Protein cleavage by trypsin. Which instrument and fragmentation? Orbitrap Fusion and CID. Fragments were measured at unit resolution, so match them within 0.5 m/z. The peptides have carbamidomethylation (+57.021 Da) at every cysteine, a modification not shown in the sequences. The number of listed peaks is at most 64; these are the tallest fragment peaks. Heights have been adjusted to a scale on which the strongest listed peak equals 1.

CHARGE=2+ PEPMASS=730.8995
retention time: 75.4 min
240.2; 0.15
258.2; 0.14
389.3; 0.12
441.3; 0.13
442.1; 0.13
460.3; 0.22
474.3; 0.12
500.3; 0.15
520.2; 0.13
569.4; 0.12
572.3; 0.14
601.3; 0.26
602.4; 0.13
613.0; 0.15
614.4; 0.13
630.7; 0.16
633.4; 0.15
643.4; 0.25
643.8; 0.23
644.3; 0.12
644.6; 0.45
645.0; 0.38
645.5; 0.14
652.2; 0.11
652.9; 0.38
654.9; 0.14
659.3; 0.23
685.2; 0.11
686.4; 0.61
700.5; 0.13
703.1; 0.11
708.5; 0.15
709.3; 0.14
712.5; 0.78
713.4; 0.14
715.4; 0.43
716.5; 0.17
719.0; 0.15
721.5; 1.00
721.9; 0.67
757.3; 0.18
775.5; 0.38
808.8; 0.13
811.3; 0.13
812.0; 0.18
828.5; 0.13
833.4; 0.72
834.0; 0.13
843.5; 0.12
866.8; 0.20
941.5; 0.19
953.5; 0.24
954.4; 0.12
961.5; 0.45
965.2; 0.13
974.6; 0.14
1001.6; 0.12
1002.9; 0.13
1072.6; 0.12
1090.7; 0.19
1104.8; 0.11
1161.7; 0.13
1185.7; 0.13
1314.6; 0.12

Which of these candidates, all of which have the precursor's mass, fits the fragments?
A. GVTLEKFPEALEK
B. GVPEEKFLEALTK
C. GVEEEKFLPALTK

Answer: A
Per candidate, the matched b and y ions number 15 for A, 2 for B and 2 for C.

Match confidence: 99%
Explained peaks: 240.2 b3-H2O; 258.2 b3; 389.3 y3; 460.3 y4; 500.3 b5; 572.3 y5-NH3; 652.9 y11^2+; 686.4 y6; 721.5 precursor-H2O^2+; 775.5 b7; 833.4 y7; 961.5 y8; 1001.6 b9; 1072.6 b10; 1090.7 y9; 1185.7 b11; 1314.6 b12